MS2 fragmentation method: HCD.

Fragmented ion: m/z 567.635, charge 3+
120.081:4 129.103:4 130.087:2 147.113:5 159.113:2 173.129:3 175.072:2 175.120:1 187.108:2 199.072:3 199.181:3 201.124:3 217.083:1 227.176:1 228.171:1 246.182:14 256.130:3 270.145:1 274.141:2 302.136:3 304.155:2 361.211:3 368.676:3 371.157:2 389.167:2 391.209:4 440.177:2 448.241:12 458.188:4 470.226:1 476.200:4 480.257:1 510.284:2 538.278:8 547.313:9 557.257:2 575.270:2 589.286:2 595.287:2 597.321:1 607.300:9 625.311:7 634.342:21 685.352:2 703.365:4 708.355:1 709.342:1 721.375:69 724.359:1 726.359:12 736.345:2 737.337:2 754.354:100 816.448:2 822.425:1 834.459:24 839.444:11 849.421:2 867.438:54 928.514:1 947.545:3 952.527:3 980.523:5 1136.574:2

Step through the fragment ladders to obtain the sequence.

The precursor has m/z 567.635 and charge 3+, which gives a neutral mass of 1699.883 Da.

y fragments, read from the C-terminus, starting with one water and one proton (19.018):
y1 147.113: +128.095 = K
y2 246.182: +99.069 = V
y3 361.211: +115.029 = D
y4 448.241: +87.030 = S
y5 547.313: +99.072 = V
y6 634.342: +87.029 = S
y7 721.375: +87.033 = S
y8 834.459: +113.084 = L/I
y9 947.545: +113.086 = L/I
Gap between the last y ion and the whole peptide (MH+): 753.35 = a gap, left open

b-ion ladder, read starting at the N-terminus, from a single proton (1.007):
b(n) 391.209: +390.202 = a gap, left open
b(n) 538.278: +147.069 = F
b(n) 625.311: +87.033 = S
b(n) 754.354: +129.043 = E
b(n) 867.438: +113.084 = L/I
b(n) 980.523: +113.085 = L/I

Partial sequence: {390.202}FSELLSSVSDVK. Leu and Ile weigh the same, so both are written L.

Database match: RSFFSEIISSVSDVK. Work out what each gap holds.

Gap 390.202 -> RSF (390.202)
The whole peptide comes to 1699.878 Da, against 1699.883 measured.

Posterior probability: 99%
Ion assignments:
754.354 → b6+
721.375 → y7+
867.438 → b7+
834.459 → y8+
634.342 → y6+
246.182 → y2+
726.359 → a6+
448.241 → y4+
839.444 → a7+
607.300 → b5-H2O+
547.313 → y5+
538.278 → b4+
625.311 → b5+
980.523 → b8+
147.113 → y1+
703.365 → y7-H2O+
120.081 → immonium F
391.209 → b3+
129.103 → y1-H2O+
947.545 → y9+
201.124 → internal IS
368.676 → b6-H2O++
361.211 → y3+
256.130 → internal SSV-H2O
302.136 → internal VSD
952.527 → a8+
199.072 → internal SE-H2O
199.181 → internal II-CO
173.129 → internal IS-CO
389.167 → internal SVSD
187.108 → internal SV
736.345 → b6-H2O+
274.141 → internal SSV
130.087 → y1-NH3+
816.448 → y8-H2O+
510.284 → a4+
175.072 → internal SS
304.155 → b5-H2O++
159.113 → internal SV-CO
1136.574 → b10-H2O+
849.421 → b7-H2O+
217.083 → internal SE
227.176 → internal II
228.171 → y2-H2O+